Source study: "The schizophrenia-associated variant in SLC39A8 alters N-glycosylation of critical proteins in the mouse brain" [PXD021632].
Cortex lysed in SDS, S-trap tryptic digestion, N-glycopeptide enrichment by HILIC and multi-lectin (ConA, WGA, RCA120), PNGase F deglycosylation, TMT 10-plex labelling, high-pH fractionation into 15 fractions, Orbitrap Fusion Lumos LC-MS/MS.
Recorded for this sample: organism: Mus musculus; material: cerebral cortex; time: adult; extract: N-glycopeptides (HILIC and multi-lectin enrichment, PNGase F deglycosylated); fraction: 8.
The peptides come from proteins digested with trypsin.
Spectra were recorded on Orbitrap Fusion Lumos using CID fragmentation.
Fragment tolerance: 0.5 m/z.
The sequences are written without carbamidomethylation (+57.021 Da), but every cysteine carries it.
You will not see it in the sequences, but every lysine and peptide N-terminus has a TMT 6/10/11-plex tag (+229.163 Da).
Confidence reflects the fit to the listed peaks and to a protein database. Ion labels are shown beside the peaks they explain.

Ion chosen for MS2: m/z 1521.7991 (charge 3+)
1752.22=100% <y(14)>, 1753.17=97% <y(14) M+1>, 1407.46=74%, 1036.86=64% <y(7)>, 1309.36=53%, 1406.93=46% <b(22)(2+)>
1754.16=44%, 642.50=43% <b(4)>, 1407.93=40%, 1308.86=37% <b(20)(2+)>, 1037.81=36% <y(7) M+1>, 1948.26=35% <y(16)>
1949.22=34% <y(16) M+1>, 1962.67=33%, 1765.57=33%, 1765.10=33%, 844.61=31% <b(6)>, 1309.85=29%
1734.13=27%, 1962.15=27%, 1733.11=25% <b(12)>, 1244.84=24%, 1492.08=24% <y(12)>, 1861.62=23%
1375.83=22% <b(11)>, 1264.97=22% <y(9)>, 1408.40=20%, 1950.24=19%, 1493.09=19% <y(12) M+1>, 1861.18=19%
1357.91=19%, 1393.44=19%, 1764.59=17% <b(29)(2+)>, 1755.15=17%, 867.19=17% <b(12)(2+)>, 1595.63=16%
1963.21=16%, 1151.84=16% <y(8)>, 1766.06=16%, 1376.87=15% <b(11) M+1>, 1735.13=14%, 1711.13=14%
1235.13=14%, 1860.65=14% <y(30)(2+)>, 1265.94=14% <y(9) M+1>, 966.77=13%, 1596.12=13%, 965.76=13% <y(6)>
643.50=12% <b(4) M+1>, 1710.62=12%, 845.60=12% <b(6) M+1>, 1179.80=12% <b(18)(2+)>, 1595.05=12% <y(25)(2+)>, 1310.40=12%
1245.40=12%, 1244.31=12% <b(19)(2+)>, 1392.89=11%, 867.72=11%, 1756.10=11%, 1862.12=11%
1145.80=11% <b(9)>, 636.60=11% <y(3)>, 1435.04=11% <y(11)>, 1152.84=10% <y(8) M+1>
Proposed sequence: APEDSN[Deamidated]TTVTEKPTLGQEEEPVPYGGILDASLELFK 80%
Observed mass: 4562.375 Da